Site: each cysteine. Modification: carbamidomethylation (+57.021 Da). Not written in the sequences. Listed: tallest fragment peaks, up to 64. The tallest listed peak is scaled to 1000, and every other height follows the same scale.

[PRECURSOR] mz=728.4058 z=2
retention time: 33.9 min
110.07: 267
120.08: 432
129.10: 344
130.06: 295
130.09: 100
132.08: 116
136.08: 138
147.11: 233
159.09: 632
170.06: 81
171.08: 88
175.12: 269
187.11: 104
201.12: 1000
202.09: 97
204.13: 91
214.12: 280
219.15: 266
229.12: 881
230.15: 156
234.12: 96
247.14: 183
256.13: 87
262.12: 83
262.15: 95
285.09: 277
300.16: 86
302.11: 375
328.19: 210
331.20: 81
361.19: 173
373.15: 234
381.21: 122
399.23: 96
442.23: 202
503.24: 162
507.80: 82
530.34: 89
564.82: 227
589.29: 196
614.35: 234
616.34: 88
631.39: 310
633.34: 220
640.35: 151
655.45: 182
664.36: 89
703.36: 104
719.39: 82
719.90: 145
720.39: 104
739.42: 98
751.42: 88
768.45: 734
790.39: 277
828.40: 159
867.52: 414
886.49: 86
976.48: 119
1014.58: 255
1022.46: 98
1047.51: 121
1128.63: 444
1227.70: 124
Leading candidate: DIVNFVHTNLRK (confident)
Modified residues: none
Chemical formula: C65H106N20O18
Error: -1.6 ppm
Backbone bonds with an ion: 8 of 11
Residues the ladder does not order: D1-I2, N9-R11
Identified fragments:
110.07: 267 (immonium H)
120.08: 432 (immonium F)
129.10: 344 (y1-H2O)
130.06: 295 (?)
130.09: 100 (y1-NH3)
132.08: 116 (?)
136.08: 138 (?)
147.11: 233 (y1)
159.09: 632 (?)
170.06: 81 (?)
171.08: 88 (?)
175.12: 269 (?)
187.11: 104 (?)
201.12: 1000 (a2)
202.09: 97 (?)
204.13: 91 (?)
214.12: 280 (VN internal)
219.15: 266 (FV-CO internal)
229.12: 881 (b2)
230.15: 156 (?)
234.12: 96 (?)
247.14: 183 (FV internal)
256.13: 87 (?)
262.12: 83 (?)
262.15: 95 (?)
285.09: 277 (?)
300.16: 86 (?)
302.11: 375 (?)
328.19: 210 (b3)
331.20: 81 (?)
361.19: 173 (VNF internal)
373.15: 234 (?)
381.21: 122 (?)
399.23: 96 (?)
442.23: 202 (b4)
503.24: 162 (?)
507.80: 82 (y8²⁺)
530.34: 89 (y4)
564.82: 227 (y9²⁺)
589.29: 196 (b5)
614.35: 234 (y10²⁺)
616.34: 88 (?)
631.39: 310 (y5)
633.34: 220 (?)
640.35: 151 (?)
655.45: 182 (?)
664.36: 89 (?)
703.36: 104 (?)
719.39: 82 (?)
719.90: 145 (precursor-NH3²⁺)
720.39: 104 (?)
739.42: 98 (?)
751.42: 88 (y6-NH3)
768.45: 734 (y6)
790.39: 277 (?)
828.40: 159 (?)
867.52: 414 (y7)
886.49: 86 (?)
976.48: 119 (?)
1014.58: 255 (y8)
1022.46: 98 (?)
1047.51: 121 (?)
1128.63: 444 (y9)
1227.70: 124 (y10)

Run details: The origin of the sample is Homo sapiens. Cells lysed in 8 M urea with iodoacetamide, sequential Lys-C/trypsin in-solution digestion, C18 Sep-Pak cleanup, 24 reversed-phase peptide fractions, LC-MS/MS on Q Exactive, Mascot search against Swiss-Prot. The sample: run type: fraction series; strain: HCCLM3; material: cells; health: hepatocellular carcinoma; method: Q Exactive, data-dependent LC-MS/MS. Fragmented by HCD.